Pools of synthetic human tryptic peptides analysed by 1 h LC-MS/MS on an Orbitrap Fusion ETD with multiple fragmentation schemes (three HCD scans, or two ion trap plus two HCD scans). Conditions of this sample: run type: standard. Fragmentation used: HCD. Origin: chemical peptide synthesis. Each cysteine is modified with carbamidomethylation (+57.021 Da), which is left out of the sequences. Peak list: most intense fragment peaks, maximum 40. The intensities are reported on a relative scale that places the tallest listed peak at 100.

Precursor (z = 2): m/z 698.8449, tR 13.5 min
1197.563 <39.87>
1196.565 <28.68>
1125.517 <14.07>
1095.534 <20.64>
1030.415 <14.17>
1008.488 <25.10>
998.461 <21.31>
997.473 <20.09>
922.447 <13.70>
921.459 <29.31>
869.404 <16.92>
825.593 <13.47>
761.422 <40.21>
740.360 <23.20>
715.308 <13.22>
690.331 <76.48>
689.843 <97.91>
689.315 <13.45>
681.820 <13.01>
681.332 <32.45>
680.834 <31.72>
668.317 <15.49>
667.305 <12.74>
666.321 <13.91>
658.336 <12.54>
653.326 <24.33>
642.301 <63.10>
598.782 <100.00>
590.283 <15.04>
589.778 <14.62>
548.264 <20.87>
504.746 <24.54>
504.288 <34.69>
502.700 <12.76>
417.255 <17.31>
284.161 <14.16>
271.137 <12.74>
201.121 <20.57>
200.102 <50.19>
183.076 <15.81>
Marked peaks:
  598.782 y11++
  689.843 precursor-H2O++
  690.331 precursor-NH3++
  642.301 y12++
  761.422 y7
  1197.563 y11 13C
  504.288 y4
  921.459 y8
  1196.565 y11
  1008.488 y9
  504.746 y9++
  548.264 y10++
  1095.534 y10
  201.121 b2
  417.255 y3
  590.283 y11-H2O++ 13C
  589.778 y11-H2O++
  284.161 b3-H2O
Rank 1: LSTSSCASVSRNK (firm)
Modifications: only the fixed ones
Explained intensity: 62%
Cleavages seen: 8 of 12
Precursor neutral mass: 1395.675 Da
Stretches of unproven order: A7-V9, R11-K13